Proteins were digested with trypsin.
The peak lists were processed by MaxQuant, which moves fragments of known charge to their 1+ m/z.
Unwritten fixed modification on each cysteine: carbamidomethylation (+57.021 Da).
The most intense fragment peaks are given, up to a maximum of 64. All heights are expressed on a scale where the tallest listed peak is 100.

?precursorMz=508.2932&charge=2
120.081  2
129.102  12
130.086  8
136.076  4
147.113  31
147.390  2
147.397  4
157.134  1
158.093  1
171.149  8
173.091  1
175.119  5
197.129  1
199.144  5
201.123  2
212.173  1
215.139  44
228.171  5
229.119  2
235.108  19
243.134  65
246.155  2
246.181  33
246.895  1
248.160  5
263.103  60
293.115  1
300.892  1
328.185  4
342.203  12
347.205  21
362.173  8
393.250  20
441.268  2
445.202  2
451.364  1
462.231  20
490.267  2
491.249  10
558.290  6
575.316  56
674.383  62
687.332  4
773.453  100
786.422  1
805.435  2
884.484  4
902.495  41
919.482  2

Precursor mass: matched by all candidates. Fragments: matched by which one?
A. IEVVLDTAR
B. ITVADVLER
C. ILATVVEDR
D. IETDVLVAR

Choice A, IEVVLDTAR. The b and y ions that match come to 11 for A, 3 for B, 2 for C and 5 for D.

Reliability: firm
Annotation: y1 = 175.119 | y2 = 246.155 | y3 = 347.205 | y4 = 462.231 | y5 = 575.316 | y6 = 674.383 | y7 = 773.453 | y8 = 902.495 | b2 = 243.134 | b3 = 342.203 | b4 = 441.268 | y1-NH3 = 158.093 | y4-NH3 = 445.202 | y5-NH3 = 558.290 | y8-H2O = 884.484 | a2 = 215.139 | internal VV-CO = 171.149 | internal TA = 173.091 | internal VV = 199.144 | internal EV-CO = 201.123 | internal EV = 229.119 | internal EVV = 328.185